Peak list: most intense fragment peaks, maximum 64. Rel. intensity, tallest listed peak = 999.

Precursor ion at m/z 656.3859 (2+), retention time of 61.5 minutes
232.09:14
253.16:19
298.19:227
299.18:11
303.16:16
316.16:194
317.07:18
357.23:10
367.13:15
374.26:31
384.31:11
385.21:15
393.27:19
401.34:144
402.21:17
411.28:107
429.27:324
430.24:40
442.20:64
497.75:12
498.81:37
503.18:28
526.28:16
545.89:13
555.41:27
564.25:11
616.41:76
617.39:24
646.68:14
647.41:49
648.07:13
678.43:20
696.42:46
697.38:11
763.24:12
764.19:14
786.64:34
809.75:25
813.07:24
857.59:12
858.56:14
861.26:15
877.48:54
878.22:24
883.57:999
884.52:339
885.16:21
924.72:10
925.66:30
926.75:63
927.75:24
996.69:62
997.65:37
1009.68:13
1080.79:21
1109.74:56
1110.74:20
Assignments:
| m/z | ion |
|---|---|
| 374.26 | y4 |
| 503.18 | y5 +E |
| 616.41 | y6 +I |
| 786.64 | y8 +GL |
| 883.57 | y9 +P |
| 996.69 | y10 +L |
| 498.81 | y10++ |
| 316.16 | b3 +TTL |
| 429.27 | b4 +L |
| 696.42 | b7 +PGL |
| 809.75 | b8 +I |
| 1080.79 | b11 +EAA |
| 298.19 | b3-H2O |
| 411.28 | b4-H2O |
| 678.43 | b7-H2O |
| 401.34 | a4 |
| 647.41 | precursor-H2O++ |
| 430.24 | b4 13C |
| 617.39 | y6 13C |
| 697.38 | b7 13C |
| 884.52 | y9 13C |
| 997.65 | y10 13C |
Candidates:
* TTLLPGLIEAAGR	99%
PTMs: none | Elemental formula: C58H102N16O18 | Precursor mass error: +1.1 ppm | Explained intensity: 79% | Backbone bonds with an ion: 7 of 12 | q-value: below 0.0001 | Organism: Cutibacterium granulosum

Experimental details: Derived from Cutibacterium granulosum DSM 20700. Protease used: trypsin. Fragment spectra were generated by CID and measured on Orbitrap Fusion Lumos. Fragment tolerance: 0.5 m/z.